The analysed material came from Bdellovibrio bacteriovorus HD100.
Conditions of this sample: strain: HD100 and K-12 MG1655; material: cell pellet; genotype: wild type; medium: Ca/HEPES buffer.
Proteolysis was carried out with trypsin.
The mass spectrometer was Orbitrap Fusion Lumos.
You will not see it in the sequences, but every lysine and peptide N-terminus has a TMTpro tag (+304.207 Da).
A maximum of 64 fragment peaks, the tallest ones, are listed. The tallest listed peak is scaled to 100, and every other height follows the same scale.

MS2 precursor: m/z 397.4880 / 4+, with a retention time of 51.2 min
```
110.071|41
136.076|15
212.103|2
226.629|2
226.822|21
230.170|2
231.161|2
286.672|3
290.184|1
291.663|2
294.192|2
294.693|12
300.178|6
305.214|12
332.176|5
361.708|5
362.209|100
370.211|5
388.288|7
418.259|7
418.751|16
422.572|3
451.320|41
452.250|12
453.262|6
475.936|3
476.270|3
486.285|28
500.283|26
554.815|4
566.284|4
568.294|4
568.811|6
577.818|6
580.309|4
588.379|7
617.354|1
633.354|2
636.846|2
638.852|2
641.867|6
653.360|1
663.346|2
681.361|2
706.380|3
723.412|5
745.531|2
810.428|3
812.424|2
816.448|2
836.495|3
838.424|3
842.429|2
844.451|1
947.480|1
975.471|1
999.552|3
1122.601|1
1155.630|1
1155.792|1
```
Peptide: RFDIYHK (confidence 0.98)
Chemical formula: C62[13C]14H117N15[15N]4O17; Mass error: +0.2 ppm; Explained intensity: 62%; Protein's organism: Bdellovibrio bacteriovorus; Precursor neutral mass: 1585.923 Da
Peak assignments: 451.320 -> y1, 588.379 -> y2, 294.693 -> y2++, 231.161 -> b1++, 723.412 -> b3, 362.209 -> b3++, 836.495 -> b4, 418.751 -> b4++, 999.552 -> b5, 500.283 -> b5++, 568.811 -> b6++, 554.815 -> y6-H2O++, 706.380 -> b3-NH3, 110.071 -> imm. H, 136.076 -> imm. Y, 305.214 -> tag ion